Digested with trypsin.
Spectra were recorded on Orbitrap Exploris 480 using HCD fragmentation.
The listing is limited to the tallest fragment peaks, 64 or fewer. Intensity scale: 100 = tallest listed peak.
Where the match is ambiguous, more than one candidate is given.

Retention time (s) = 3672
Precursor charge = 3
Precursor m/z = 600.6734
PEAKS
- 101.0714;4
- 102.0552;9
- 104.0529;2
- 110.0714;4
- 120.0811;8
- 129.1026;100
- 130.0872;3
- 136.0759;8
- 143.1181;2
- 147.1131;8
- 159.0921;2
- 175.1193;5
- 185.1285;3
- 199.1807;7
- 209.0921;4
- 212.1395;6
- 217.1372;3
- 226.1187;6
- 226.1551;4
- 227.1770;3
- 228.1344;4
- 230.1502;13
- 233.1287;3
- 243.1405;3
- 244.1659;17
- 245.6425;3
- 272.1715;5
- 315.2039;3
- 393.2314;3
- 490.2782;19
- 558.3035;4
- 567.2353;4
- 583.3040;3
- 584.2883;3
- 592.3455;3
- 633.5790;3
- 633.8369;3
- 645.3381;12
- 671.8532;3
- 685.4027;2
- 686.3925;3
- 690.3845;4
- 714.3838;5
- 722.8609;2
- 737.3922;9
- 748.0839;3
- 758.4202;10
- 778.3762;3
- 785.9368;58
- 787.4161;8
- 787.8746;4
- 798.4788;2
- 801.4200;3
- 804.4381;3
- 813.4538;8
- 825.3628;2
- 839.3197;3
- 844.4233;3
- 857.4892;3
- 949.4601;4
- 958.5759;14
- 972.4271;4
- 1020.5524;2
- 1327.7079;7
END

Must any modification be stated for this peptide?
None.

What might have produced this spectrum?
TKPPKVEYVISGWAPK
Confidence in the match: 0.99

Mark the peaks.
ion	m/z
y1-H2O+	129.1026
y14++	785.9368
y2+	244.1659
b2+	230.1502
y6+	645.3381
y7+	758.4202
imm(E)	102.0552
y1+	147.1131
imm(Y)	136.0759
b2-H2O+	212.1395
internal-PPKVEY	714.3838
y2-H2O+	226.1551
y5+	558.3035
y1-NH3+	130.0872
y8+	857.4892
y3+	315.2039
imm(W)	159.0921
y9+	1020.5524

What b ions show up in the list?
b2.

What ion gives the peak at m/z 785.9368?
mz=785.9368; ion=y14++; description=the last 14 residues (PPKVEYVISGWAPK), charge 2+